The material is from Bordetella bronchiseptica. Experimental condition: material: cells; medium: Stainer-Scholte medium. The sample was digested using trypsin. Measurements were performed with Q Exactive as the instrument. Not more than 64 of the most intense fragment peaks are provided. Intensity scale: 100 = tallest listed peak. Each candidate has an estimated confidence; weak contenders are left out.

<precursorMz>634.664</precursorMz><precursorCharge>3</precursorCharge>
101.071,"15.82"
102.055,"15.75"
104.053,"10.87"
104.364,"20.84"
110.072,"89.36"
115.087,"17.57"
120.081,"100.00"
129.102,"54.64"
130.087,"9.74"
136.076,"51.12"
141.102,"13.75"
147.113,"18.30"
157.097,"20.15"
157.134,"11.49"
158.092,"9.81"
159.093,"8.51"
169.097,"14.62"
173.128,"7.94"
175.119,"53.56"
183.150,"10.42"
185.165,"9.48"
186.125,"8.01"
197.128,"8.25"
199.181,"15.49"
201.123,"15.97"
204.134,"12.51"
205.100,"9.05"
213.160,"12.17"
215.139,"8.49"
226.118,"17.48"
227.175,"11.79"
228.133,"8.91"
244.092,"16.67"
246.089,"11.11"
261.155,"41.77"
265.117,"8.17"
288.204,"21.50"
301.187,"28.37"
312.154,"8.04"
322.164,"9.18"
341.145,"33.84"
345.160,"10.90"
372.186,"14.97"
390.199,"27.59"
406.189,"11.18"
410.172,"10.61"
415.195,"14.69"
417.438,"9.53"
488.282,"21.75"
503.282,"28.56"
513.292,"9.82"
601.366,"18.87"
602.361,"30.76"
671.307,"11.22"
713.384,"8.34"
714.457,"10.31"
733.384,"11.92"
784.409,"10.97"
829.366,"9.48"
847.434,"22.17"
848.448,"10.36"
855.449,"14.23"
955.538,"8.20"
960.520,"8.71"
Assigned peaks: 102.06 -> immonium E, 104.05 -> immonium M, 110.07 -> immonium H, 120.08 -> immonium F, 129.10 -> y1-H2O, 130.09 -> y1-NH3, 147.11 -> y1, 186.13 -> y2-H2O, 204.13 -> y2, 244.09 -> int(EGG), 261.16 -> y3, 345.16 -> int(NMV), 372.19 -> y4-H2O, 390.20 -> y4, 406.19 -> b7-H2O++, 415.20 -> b7++, 503.28 -> y5, 733.38 -> y7, 847.43 -> y8, 960.52 -> y9
Interpretation: KEEFHASILNMVIEGGK
Reliability: very strong, 99%
Elemental formula: C84H136N22O26S
Intensity explained: 44%
Bond coverage: 9 of 16
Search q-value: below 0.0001
Taxon: Bordetella bronchiseptica
Measured neutral mass: 1900.970 Da